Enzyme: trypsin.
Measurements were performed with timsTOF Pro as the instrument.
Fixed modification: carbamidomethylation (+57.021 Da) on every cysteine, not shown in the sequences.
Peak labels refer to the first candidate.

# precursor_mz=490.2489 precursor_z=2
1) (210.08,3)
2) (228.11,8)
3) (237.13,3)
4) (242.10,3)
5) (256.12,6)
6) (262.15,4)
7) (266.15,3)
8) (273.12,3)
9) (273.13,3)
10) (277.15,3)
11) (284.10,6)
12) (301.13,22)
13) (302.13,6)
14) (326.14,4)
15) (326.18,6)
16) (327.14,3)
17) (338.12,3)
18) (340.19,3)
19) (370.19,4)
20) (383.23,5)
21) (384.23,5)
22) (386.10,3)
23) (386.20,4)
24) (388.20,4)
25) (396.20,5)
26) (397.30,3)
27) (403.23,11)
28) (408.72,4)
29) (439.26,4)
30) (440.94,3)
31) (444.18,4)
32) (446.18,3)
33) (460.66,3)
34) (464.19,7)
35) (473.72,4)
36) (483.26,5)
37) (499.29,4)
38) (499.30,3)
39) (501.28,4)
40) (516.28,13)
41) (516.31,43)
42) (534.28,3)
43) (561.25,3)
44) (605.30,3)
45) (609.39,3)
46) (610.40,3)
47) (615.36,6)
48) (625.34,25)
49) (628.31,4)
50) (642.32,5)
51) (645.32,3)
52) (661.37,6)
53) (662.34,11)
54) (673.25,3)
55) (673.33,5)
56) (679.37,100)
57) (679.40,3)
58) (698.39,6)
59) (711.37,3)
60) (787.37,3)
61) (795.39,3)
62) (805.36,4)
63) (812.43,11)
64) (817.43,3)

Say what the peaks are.
y3 403.23; y4 516.31; y5 679.37; y5++ 340.19; y6++ 408.72; b2 301.13; b3 464.19; y2-NH3 273.12; y3-NH3 386.20; y4-NH3 499.29; y5-H2O 661.37; y5-NH3 662.34; b3-H2O 446.18; b6-H2O 787.37; a2 273.13; internal-YL 277.15

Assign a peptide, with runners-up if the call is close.
YHYLLDR, 90%